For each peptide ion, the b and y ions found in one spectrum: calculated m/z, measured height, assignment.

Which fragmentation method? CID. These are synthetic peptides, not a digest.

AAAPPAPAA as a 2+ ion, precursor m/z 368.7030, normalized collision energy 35
143.081 7 b2
161.092 3 y2
214.119 13 b3
258.145 82 y3
311.171 29 b4
329.182 10 y4
408.224 6 b5
426.235 9 y5
479.261 90 b6
523.287 31 y6
576.314 6 b7
594.325 9 y7
647.351 100 b8
665.362 2 y8

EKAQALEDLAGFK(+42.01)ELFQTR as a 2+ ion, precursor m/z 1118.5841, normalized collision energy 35
329.182 2 b3
404.225 9 y3
457.241 2 b4
528.278 2 b5
551.294 20 y4
641.362 6 b6
664.378 21 y5
770.404 3 b7
793.420 29 y6
798.407 1 y13++
885.431 25 b8
890.467 1 y15++
916.975 1 b16++
963.526 37 y7
981.004 11 b17++
990.015 3 y17++
998.515 13 b9
1054.063 8 y18++
1069.552 25 b10
1110.594 22 y8
1167.616 100 y9
1238.653 63 y10
1273.642 14 b12
1351.737 59 y11
1443.748 10 b13
1466.764 37 y12
1572.790 9 b14
1595.806 26 y13
1685.875 8 b15
1708.891 15 y14
1779.928 11 y15
1832.943 5 b16
1907.986 2 y16
1961.001 3 b17
1979.023 4 y17

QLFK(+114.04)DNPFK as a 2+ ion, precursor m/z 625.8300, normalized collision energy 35
242.150 5 b2
294.181 5 y2
389.218 6 b3
391.234 27 y3
431.725 16 y6++
505.277 100 y4
552.777 2 b8++
561.801 6 y8++
620.304 16 y5
746.383 11 b5
860.426 6 b6
862.442 18 y6
957.479 1 b7
1009.510 22 y7
1104.547 3 b8
1122.594 1 y8

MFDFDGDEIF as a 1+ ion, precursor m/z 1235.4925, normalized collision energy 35
394.143 1 b3
656.238 3 b5
695.288 3 y6
828.287 8 b7
842.357 6 y7
957.329 31 b8
1070.414 100 b9
1104.452 2 y9

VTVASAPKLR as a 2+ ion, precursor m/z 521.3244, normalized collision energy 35
175.119 2 y1
201.123 7 b2
288.203 3 y2
292.698 2 y5++
300.192 4 b3
336.214 3 y6++
371.229 30 b4
377.727 2 b8++
416.298 3 y3
421.266 100 y8++
434.269 3 b9++
458.261 3 b5
471.790 51 y9++
513.351 57 y4
584.388 24 y5
626.351 3 b7
671.420 66 y6
742.457 46 y7
754.446 3 b8
841.525 24 y8
867.530 4 b9
942.573 2 y9

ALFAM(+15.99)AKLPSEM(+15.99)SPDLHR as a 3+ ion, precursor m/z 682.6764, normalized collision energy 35
312.178 3 y2
319.174 5 y5++
332.197 9 b3
362.690 3 y6++
375.204 3 b7++
403.234 6 b4
425.262 8 y3
431.746 2 b8++
436.208 5 y7++
480.273 2 b9++
500.729 2 y8++
523.789 2 b10++
540.289 3 y4
544.245 2 y9++
550.269 6 b5
588.310 5 b11++
592.772 36 y10++
621.307 100 b6
637.342 28 y5
649.314 14 y11++
661.828 80 b12++
705.344 2 b13++
713.361 16 y12++
724.374 13 y6
749.401 32 b7
753.870 3 b14++
811.384 2 b15++
822.398 45 y14++
857.916 61 y15++
862.486 20 b8
867.926 2 b16++
871.409 7 y7
931.450 47 y16++
936.455 9 b17++
1000.452 2 y8
1046.570 2 b10
1087.484 2 y9
1175.613 4 b11
1184.536 5 y10
1322.648 2 b12
1409.680 1 b13

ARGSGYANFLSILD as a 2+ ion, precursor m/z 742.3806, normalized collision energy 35
247.129 12 y2
360.213 3 y3
429.220 2 b5
447.245 9 y4
462.720 2 b9++
519.262 6 b10++
560.329 6 y5
562.778 12 b11++
592.284 7 b6
619.320 39 b12++
663.321 8 b7
675.862 100 b13++
706.862 2 y13++
707.397 5 y6
777.364 9 b8
821.440 3 y7
892.477 2 y8
924.432 15 b9
1037.516 41 b10
1055.541 1 y9
1124.548 15 b11
1237.632 39 b12
1256.616 1 y12

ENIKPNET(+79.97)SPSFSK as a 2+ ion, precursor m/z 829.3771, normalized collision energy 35
234.145 1 y2
244.093 6 b2
357.177 11 b3
381.213 1 y3
413.209 1 b7++
417.176 2 y7++
468.245 11 y4
485.272 6 b4
547.232 5 b9++
565.298 36 y5
587.245 3 y10++
639.274 5 b11++
651.292 29 y11++
652.330 66 y6
696.367 6 b6
707.834 14 y12++
712.808 2 b12++
756.324 3 b13++
764.856 4 y13++
962.387 2 y8
1006.424 1 b8
1076.430 17 y9
1093.456 6 b9
1173.482 100 y10
1301.577 5 y11
1414.661 1 y12
1424.609 4 b12
1511.641 3 b13

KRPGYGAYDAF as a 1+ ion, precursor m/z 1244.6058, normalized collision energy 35
863.357 2 y8
893.463 3 b8
960.410 15 y9
1008.490 100 b9
1079.527 6 b10
1116.511 4 y10

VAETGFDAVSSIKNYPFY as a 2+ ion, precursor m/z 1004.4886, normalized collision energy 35
329.150 4 y2
426.202 64 y3
589.266 11 y4
605.293 1 b6
644.832 1 y11++
702.346 4 y12++
703.309 6 y5
710.359 2 b14++
720.320 5 b7
775.880 3 y13++
791.357 18 b8
831.404 55 y6
840.417 12 b16++
890.425 29 b9
913.952 30 b17++
919.436 2 y16++
944.488 15 y7
977.457 12 b10
1031.520 17 y8
1064.490 5 b11
1118.552 56 y9
1177.573 8 b12
1217.620 15 y10
1288.657 11 y11
1305.668 2 b13
1419.711 9 b14
1582.775 100 b15

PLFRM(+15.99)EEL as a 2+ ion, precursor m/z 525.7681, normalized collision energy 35
211.144 11 b2
331.178 2 b5++
358.213 2 b3
395.699 10 b6++
460.221 100 b7++
477.242 2 y7++
514.314 3 b4
661.349 2 b5
693.324 7 y5
790.392 9 b6
840.392 38 y6
919.434 10 b7
953.476 7 y7